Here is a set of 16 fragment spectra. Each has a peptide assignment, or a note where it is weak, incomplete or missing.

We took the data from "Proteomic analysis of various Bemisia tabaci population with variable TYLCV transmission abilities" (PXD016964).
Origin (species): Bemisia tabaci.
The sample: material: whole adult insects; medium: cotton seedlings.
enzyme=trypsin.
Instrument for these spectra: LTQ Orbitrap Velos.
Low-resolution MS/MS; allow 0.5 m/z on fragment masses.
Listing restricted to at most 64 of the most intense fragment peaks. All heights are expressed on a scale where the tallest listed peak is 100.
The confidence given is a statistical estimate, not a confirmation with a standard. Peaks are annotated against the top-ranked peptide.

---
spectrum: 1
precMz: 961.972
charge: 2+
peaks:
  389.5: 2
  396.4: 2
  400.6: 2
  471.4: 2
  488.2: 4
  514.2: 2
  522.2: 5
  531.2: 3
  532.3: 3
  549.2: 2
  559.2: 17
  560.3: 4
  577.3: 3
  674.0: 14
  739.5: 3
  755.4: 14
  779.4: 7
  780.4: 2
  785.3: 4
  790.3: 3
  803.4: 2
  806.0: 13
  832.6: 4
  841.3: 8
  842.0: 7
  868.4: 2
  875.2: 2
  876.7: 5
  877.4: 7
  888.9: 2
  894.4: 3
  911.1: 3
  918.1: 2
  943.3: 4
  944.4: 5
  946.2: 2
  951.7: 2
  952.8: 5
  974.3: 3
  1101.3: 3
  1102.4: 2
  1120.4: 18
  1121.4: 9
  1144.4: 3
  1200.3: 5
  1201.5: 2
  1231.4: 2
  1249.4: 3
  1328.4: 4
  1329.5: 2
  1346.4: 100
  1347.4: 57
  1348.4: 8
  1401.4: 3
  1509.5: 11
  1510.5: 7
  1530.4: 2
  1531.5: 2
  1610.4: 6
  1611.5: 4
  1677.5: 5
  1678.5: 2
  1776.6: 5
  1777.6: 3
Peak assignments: y4 at 522.2; y6 at 779.4; y7 at 894.4; y9 at 1120.4; y10 at 1249.4; y11 at 1346.4; y12 at 1509.5; y12++ at 755.4; y13 at 1610.4; y13++ at 806.0; y14++ at 841.3; y15++ at 876.7; b6 at 577.3; b7 at 674.0; b11 at 1144.4; b13 at 1401.4; b14 at 1530.4; b15 at 1677.5; b16 at 1776.6; y10-H2O at 1231.4; y11-H2O at 1328.4; b6-H2O at 559.2; b8-H2O at 785.3; a6 at 549.2; p-H2O++ at 952.8; b6-H2O isotope at 560.3; y6 isotope at 780.4; y9 isotope at 1121.4; y11 isotope at 1347.4; y12 isotope at 1510.5; b14 isotope at 1531.5; y13 isotope at 1611.5; b15 isotope at 1678.5; b16 isotope at 1777.6
Putative IDs:
- GIAATYPEPEDKEEFVK: 99%

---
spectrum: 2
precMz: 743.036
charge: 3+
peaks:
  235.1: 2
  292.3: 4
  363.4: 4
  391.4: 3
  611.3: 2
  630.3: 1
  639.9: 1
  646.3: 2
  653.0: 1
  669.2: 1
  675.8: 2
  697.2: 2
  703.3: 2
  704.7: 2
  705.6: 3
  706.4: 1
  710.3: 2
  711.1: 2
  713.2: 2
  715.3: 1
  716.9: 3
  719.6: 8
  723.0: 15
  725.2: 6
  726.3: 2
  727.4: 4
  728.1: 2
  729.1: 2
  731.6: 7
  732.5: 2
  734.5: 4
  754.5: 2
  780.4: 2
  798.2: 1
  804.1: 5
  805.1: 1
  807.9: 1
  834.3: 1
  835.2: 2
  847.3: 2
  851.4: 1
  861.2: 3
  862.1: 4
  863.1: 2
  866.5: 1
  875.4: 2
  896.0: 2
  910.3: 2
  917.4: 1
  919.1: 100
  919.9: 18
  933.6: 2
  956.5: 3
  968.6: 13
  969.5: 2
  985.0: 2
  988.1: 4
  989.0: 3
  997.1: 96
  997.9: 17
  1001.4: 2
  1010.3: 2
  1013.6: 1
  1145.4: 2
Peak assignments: y14++ at 862.1; y15++ at 919.1; y16++ at 968.6; y17++ at 997.1; b2 at 235.1; b3 at 292.3; b4 at 391.4; b7 at 719.6; b13++ at 705.6; a4 at 363.4
Putative IDs:
- AYGVNDVDVFQ(+0.98)TVDLWEKK: 75%
- AYGVN(+0.98)DVDVFQTVDLWEKK: 15%

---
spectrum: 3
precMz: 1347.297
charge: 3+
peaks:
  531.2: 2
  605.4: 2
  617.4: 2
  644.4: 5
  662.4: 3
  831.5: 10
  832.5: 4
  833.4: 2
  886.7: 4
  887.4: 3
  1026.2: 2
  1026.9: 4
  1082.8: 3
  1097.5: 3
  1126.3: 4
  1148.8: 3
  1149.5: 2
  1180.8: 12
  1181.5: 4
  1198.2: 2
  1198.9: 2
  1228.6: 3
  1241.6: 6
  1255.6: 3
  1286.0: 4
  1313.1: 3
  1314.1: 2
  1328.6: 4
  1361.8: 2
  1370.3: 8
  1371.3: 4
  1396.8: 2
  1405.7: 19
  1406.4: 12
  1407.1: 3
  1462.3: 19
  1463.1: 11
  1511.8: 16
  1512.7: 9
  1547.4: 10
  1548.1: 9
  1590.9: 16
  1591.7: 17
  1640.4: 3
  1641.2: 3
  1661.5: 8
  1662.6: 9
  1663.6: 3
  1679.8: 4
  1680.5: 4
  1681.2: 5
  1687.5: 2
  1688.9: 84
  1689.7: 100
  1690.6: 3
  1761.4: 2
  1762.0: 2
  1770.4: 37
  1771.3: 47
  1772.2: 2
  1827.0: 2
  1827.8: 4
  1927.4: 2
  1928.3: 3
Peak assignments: y10 at 1097.5; y12 at 1241.6; y16++ at 831.5; y21++ at 1149.5; y22++ at 1198.9; y26++ at 1406.4; y29++ at 1548.1; y30++ at 1591.7; y32++ at 1689.7; y33++ at 1771.3; y34++ at 1827.8; b7 at 662.4; b13 at 1228.6; b22++ at 1126.3; b7-H2O at 644.4; b16-NH3 at 1511.8; b33++ or y16 at 1661.5
Putative IDs:
- ALSGGIYPVSAVLANDDVMLC(+47.98)IQPGEHGSTYGGNPLAC(+45.99)R: 80%

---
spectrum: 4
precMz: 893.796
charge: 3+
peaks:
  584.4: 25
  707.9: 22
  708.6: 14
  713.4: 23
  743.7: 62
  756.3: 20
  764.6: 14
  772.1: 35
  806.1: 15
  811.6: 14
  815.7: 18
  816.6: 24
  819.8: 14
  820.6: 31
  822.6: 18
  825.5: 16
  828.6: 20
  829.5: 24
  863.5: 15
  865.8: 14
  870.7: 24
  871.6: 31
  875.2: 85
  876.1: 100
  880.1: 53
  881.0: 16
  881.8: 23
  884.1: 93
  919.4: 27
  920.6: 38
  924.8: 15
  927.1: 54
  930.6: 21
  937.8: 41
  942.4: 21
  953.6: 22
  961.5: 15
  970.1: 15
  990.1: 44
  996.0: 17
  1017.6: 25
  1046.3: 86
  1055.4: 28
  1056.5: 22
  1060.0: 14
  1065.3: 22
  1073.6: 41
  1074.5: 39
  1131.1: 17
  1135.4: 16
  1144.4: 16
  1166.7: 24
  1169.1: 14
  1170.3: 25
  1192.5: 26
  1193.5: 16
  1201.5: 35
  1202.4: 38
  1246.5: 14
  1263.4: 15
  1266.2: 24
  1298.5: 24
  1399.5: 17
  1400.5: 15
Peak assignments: y8 at 919.4; y10 at 1135.4; y11 at 1192.5; y12 at 1263.4; y16++ at 816.6; b9 at 1046.3; b13++ at 707.9; b14++ at 743.7; b16++ at 815.7; b17++ at 880.1; b18++ at 953.6; b19++ at 1017.6; b21++ at 1131.1; b22++ at 1166.7; b23++ at 1202.4; b24++ at 1266.2; y7 or b15++ at 772.1; y23++ or y12-NH3 at 1246.5; y11 isotope at 1193.5
Putative IDs:
- GKFVESNFHLALAAGSEFQLNAAQK picked at isotope +2: 95%

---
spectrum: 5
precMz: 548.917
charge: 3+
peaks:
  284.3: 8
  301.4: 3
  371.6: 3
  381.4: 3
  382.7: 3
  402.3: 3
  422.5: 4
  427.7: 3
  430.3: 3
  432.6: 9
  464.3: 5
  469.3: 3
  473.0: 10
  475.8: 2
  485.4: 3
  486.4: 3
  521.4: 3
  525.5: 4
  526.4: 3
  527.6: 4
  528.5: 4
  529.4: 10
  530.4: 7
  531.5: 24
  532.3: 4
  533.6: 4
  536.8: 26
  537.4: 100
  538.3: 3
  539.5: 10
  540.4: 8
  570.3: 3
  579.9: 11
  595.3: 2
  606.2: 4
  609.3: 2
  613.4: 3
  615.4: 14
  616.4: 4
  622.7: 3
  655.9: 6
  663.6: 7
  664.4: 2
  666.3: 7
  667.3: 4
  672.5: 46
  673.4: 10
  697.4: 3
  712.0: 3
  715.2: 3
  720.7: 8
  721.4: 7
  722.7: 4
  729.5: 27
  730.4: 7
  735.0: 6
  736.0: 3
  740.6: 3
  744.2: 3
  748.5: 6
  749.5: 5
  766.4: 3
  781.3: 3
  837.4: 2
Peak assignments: y5 at 595.3; y6 at 744.2; y8++ at 473.0; y9++ at 529.4; y10++ at 579.9; y11++ at 615.4; y12++ at 672.5; y13++ at 729.5
Putative IDs:
- WNNATITVC(+45.99)HSHSK picked at isotope +1: 95%

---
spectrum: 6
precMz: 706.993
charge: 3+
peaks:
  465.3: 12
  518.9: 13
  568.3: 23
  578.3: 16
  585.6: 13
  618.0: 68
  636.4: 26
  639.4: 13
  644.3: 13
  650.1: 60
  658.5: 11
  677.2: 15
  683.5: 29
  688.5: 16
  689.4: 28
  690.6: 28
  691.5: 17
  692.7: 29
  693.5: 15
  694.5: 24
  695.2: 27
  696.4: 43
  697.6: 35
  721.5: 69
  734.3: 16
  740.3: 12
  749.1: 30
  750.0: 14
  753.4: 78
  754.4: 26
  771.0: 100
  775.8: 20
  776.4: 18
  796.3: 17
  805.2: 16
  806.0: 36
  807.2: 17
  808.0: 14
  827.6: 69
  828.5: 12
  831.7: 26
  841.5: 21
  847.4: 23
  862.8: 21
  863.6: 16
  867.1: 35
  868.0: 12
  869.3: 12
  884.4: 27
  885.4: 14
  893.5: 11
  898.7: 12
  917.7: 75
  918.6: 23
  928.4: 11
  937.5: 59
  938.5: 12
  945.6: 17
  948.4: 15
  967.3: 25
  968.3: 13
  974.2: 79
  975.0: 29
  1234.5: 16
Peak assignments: y4 at 568.3; y5 at 639.4; y6 at 696.4; y7 at 753.4; y8 at 884.4; y11++ at 585.6; y12++ at 636.4; b6 at 734.3; b7 at 847.4; b8 at 948.4; b11 at 1234.5; b11++ at 618.0; b12++ at 683.5; b16++ at 841.5; y7 isotope at 754.4; y8 isotope at 885.4
Putative IDs:
- FEEVTQLTSQAMGGAMDFR picked at isotope +1: 99%

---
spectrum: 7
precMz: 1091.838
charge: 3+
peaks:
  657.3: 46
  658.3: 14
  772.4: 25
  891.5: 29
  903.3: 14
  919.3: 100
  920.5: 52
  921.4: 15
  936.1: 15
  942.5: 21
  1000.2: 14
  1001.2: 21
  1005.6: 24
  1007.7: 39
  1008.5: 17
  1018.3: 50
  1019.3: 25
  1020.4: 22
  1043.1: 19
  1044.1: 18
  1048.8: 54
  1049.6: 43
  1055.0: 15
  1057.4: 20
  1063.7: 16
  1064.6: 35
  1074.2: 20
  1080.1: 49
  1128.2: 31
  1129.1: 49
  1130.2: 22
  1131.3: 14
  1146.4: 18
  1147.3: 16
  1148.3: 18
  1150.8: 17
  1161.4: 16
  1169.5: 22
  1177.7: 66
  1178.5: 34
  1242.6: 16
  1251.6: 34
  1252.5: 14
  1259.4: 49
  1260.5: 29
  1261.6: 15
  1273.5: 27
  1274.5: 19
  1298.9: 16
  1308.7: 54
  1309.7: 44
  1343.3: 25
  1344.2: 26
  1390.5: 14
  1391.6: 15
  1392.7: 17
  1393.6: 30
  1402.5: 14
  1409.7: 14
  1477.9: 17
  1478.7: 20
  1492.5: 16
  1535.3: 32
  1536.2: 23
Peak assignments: y6 at 657.3; y7 at 772.4; y8 at 919.3; y9 at 1018.3; y10 at 1146.4; y11 at 1259.4; y12 at 1390.5; y16++ at 936.1; y18++ at 1057.4; y20++ at 1177.7; y23++ at 1343.3; y24++ at 1392.7; b10 at 1161.4; b16++ at 942.5; b18++ at 1064.6; b21++ at 1251.6; b24++ at 1409.7; b8-NH3 at 903.3; y11-NH3 or b21-H2O++ at 1242.6; y9 isotope at 1019.3; y10 isotope at 1147.3; y11 isotope at 1260.5; y12 isotope at 1391.6
Putative IDs:
- KMN(+0.98)DVSEDKLIEYTDTMLQVFDSNHDGK: 65%
- KMNDVSEDKLIEYTDTMLQVFDSNHDGK picked at isotope +1: 15%
- KMNDVSEDKLIEYTDTMLQVFDSN(+0.98)HDGK: 5%

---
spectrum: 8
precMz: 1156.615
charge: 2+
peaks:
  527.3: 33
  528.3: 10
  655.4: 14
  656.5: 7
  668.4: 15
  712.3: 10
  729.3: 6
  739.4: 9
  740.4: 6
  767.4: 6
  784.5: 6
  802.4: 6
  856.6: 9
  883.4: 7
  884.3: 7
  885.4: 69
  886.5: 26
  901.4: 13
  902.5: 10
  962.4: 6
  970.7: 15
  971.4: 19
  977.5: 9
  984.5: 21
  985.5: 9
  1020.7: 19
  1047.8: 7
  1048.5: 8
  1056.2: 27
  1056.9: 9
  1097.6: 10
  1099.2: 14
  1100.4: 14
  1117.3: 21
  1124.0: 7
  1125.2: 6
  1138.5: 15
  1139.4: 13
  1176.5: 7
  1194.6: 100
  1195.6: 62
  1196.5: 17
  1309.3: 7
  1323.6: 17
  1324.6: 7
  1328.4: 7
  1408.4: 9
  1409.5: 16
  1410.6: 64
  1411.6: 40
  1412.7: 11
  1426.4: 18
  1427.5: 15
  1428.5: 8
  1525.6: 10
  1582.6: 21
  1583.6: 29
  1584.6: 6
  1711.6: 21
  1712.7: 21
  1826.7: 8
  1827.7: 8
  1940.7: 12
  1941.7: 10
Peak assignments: y5 at 527.3; y6 at 655.4; y7 at 784.5; y8 at 885.4; y9 at 984.5; y10 at 1097.6; y11 at 1194.6; y12 at 1323.6; y13 at 1410.6; y14 at 1525.6; y15 at 1582.6; y16 at 1711.6; y16++ at 856.6; y17 at 1826.7; y18 at 1940.7; y18++ at 970.7; y19++ at 1020.7; y20++ at 1056.2; b7 at 729.3; b9 at 901.4; b11 at 1117.3; b14 at 1426.4; y7-NH3 at 767.4; y11-H2O at 1176.5; b9-H2O at 883.4; b11-H2O at 1099.2; b11-NH3 at 1100.4; b13-H2O at 1309.3; b14-H2O at 1408.4; b14-NH3 at 1409.5; y5 isotope at 528.3; y6 isotope at 656.5; y8 isotope at 886.5; b9 isotope at 902.5; y9 isotope at 985.5; y11 isotope at 1195.6; y12 isotope at 1324.6; y13 isotope at 1411.6; b14 isotope at 1427.5; y16 isotope at 1712.7; y17 isotope at 1827.7; y18 isotope at 1941.7
Putative IDs:
- VTAVNDEGDSEPLVTEKPIVAK picked at isotope +1: 99%

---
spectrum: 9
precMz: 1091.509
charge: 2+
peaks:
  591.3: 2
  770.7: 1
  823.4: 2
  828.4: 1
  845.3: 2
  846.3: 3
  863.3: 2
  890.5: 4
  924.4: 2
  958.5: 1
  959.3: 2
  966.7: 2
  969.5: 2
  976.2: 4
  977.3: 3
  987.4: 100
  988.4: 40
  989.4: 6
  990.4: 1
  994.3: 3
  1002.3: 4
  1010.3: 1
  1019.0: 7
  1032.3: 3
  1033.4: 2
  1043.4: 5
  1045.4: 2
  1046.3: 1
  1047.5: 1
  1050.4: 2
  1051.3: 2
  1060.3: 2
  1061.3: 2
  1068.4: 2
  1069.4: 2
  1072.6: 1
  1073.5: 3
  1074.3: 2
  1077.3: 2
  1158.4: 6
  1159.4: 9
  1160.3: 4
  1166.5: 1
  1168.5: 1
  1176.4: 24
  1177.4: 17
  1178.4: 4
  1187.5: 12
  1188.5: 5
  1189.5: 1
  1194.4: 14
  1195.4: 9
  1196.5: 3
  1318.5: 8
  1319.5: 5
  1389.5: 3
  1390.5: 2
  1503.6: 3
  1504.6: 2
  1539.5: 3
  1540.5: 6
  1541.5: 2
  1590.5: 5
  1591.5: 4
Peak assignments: y10 at 987.4; y12 at 1187.5; y13 at 1318.5; y14 at 1389.5; y15 at 1503.6; y16 at 1590.5; y19++ at 1019.0; b8 at 863.3; b9 at 994.3; b11 at 1194.4; b15 at 1591.5; y10-H2O at 969.5; y11-H2O at 1068.4; b8-H2O at 845.3; b8-NH3 at 846.3; b9-H2O at 976.2; b10-H2O at 1077.3; b11-H2O at 1176.4; y10 isotope at 988.4; y12 isotope at 1188.5; b11 isotope at 1195.4; y13 isotope at 1319.5; y14 isotope at 1390.5; y15 isotope at 1504.6
Putative IDs:
- GSPYWSNAMTVPGNETAATVK picked at isotope +1: 90%

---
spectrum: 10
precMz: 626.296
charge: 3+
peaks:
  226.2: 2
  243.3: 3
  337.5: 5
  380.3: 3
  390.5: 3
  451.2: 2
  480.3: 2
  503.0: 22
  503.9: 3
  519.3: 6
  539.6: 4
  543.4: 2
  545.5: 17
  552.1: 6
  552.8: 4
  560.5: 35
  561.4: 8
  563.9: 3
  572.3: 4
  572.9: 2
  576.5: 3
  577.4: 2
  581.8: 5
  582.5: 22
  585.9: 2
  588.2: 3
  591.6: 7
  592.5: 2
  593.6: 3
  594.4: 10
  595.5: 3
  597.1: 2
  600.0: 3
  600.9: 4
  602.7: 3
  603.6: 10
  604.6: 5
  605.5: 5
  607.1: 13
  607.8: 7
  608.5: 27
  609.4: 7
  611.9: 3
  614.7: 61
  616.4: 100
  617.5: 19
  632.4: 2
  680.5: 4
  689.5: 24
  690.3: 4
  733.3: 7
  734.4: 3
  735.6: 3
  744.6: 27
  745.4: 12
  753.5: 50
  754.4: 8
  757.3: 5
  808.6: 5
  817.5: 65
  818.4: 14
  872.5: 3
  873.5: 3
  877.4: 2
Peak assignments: y4 at 519.3; y5 at 632.4; y6 at 733.3; y8++ at 503.0; y9++ at 560.5; y11++ at 689.5; y12++ at 753.5; y13++ at 817.5; y13+++ at 545.5; b6 at 757.3; y6 isotope at 734.4
Putative IDs:
- NQKQEEDRDTIENTR picked at isotope +1: 80%
- N(+0.98)QKQEEDRDTIENTR: 10%

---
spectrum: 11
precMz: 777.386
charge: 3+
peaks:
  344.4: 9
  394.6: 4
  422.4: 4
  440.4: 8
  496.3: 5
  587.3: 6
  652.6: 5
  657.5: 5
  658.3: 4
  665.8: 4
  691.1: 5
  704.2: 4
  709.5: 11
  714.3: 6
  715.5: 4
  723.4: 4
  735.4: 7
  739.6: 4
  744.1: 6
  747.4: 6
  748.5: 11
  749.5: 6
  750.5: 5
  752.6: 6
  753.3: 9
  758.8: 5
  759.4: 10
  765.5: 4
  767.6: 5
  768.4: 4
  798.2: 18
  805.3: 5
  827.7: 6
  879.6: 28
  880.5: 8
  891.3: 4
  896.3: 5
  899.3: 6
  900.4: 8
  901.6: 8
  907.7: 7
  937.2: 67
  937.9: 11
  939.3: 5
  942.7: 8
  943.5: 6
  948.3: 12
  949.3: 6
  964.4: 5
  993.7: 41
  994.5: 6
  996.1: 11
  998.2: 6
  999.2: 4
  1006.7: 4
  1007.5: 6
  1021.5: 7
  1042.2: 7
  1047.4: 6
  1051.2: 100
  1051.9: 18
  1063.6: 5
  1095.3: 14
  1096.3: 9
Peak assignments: y6 at 723.4; y11++ at 691.1; y12++ at 748.5; y13++ at 798.2; y14++ at 879.6; y15++ at 937.2; y16++ at 993.7; y17++ at 1051.2
Putative IDs:
- DLDLDYVDMYLIHKPFGFK picked at isotope +1: 90%

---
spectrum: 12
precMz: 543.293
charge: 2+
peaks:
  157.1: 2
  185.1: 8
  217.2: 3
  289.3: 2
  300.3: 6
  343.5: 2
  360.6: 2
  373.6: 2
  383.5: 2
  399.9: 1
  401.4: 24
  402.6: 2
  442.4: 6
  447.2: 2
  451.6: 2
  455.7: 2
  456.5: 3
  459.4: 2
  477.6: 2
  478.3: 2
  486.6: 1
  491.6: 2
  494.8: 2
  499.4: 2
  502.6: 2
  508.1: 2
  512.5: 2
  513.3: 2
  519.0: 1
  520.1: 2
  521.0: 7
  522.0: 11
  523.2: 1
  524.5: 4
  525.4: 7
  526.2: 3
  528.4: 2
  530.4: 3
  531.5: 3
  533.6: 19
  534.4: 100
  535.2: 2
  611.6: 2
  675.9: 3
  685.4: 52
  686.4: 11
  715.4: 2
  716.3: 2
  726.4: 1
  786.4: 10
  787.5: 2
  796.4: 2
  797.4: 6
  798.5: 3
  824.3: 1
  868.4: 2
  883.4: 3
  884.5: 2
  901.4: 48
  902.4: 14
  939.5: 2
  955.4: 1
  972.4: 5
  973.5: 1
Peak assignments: y7 at 685.4; y8 at 786.4; y9 at 901.4; y10 at 972.4; b2 at 185.1; b8 at 797.4; b9 at 868.4; y9-H2O at 883.4; a2 at 157.1; p-H2O++ at 534.4; y7 isotope at 686.4; y8 isotope at 787.5; b8 isotope at 798.5; y9 isotope at 902.4; y10 isotope at 973.5
Putative IDs:
- LADTPEVAAAK: 99%

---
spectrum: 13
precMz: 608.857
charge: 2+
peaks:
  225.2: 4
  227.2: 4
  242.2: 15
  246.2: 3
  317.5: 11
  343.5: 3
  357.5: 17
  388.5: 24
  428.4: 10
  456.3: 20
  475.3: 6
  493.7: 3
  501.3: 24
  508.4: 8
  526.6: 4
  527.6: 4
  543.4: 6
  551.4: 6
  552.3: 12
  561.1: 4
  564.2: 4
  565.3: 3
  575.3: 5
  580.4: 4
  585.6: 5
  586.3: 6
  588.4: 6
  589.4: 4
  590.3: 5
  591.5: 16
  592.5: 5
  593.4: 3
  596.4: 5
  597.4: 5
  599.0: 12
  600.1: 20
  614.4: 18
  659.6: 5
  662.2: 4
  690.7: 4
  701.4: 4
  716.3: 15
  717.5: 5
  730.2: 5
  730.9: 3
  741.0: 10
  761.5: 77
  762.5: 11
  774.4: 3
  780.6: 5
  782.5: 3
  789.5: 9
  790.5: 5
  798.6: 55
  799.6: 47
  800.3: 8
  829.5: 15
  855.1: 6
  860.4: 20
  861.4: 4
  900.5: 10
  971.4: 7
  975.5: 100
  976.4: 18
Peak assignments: y2 at 246.2; y4 at 388.5; y5 at 501.3; y6 at 614.4; y7 at 761.5; y8 at 860.4; y9 at 975.5; y10++ at 552.3; b2 at 242.2; b4 at 456.3; b6 at 716.3; b7 at 829.5; b8 at 900.5; y6-NH3 at 597.4; b2-NH3 at 225.2; b5-NH3 at 586.3; a4 at 428.4; p-H2O++ at 600.1; b6 isotope at 717.5; y7 isotope at 762.5; y8 isotope at 861.4; y9 isotope at 976.4
Putative IDs:
- IQDVFILAAAR: 99%

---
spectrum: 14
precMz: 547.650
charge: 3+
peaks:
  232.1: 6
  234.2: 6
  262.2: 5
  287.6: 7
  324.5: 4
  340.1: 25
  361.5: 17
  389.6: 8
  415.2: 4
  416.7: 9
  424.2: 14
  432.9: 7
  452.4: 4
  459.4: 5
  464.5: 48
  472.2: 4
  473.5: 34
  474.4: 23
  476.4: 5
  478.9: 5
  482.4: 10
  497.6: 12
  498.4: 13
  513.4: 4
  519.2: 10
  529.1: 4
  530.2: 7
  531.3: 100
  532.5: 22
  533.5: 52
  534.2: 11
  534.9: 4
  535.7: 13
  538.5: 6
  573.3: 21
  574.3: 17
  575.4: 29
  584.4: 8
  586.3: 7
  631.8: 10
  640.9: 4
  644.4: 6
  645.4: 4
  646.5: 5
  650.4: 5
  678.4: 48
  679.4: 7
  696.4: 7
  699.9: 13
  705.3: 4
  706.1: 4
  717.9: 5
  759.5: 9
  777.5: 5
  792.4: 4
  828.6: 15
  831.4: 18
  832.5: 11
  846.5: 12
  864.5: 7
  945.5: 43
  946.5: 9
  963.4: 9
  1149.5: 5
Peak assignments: y2 at 232.1; y5 at 531.3; y6 at 678.4; y6++ at 340.1; y11++ at 586.3; y12++ at 650.4; y13++ at 699.9; b9++ at 482.4; b11++ at 584.4; b12++ at 640.9; y5-H2O at 513.4; b4-H2O at 452.4; b6-H2O at 646.5; b9-H2O++ at 473.5; b11-H2O++ at 575.4; b7-H2O or y7-H2O at 759.5; b8-H2O or y8-H2O at 846.5; y6 isotope at 679.4
Putative IDs:
- Q(+0.98)LVKPPISVFGLEGR: 98%

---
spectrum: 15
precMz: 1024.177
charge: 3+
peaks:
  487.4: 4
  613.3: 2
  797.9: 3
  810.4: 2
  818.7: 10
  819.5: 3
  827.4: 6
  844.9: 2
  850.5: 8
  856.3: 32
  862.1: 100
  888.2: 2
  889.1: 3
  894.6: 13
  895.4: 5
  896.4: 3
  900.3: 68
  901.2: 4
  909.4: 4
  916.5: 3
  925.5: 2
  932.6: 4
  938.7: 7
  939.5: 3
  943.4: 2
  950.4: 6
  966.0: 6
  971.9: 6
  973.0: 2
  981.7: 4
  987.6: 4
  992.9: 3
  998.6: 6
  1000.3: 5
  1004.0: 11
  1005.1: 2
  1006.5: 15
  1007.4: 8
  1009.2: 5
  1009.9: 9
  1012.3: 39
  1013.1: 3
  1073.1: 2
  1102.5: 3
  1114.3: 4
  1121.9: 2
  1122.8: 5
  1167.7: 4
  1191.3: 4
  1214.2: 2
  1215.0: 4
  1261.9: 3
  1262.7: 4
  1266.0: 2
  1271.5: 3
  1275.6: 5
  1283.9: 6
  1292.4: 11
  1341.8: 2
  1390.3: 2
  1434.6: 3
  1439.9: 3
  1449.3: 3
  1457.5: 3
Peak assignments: y8 at 827.4; y16++ at 818.7; y25++ at 1292.4; y25+++ at 862.1; y26+++ at 900.3; b4 at 487.4; b13 at 1434.6; b19-H2O++ at 1006.5
Putative IDs:
- KKDDQGHVQGQGRPQNAGQGRPQNAGQGR picked at isotope +1: 45%
- KKDDQ(+0.98)GHVQGQGRPQNAGQGRPQNAGQGR: 5%

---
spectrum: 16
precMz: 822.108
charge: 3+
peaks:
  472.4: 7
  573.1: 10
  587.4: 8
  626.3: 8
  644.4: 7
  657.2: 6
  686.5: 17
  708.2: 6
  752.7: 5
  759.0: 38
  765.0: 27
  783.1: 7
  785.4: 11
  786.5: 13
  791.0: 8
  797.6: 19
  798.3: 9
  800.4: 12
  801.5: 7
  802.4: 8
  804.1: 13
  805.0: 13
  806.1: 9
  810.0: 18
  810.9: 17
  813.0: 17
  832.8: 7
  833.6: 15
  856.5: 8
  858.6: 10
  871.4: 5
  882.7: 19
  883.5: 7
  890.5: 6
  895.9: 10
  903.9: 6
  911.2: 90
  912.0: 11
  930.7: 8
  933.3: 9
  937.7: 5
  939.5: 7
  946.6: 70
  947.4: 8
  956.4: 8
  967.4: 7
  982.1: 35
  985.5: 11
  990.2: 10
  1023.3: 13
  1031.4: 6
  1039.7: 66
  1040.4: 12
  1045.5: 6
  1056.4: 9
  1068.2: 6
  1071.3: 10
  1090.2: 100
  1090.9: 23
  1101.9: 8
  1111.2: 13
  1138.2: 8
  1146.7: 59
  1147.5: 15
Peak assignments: no ion series assigned
Putative IDs: no peptide assigned